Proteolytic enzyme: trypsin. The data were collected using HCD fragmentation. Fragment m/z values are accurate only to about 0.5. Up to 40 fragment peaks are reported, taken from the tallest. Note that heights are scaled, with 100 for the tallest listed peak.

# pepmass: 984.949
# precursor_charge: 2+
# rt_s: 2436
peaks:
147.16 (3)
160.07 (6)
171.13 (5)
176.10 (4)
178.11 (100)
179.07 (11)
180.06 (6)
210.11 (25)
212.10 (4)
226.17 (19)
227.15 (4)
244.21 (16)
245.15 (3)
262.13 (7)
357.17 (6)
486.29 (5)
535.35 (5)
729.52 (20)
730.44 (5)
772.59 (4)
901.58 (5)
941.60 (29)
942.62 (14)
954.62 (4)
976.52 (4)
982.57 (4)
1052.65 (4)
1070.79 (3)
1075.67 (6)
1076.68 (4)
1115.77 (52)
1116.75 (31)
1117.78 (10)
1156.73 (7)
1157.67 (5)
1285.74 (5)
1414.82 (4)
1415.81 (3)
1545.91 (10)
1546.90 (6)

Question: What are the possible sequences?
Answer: VVPQMEESQPDGHLC(+57.02)SR
Reliability: 99%

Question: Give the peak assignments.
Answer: 535.35 [y4]; 729.52 [y6]; 941.60 [y8]; 1156.73 [y10]; 1285.74 [y11]; 1414.82 [y12]; 1545.91 [y13]; 244.21 [y2-H2O]; 1052.65 [y9-NH3]; 730.44 [y6 13C]; 942.62 [y8 13C]; 1157.67 [y10 13C]; 1415.81 [y12 13C]; 1546.90 [y13 13C]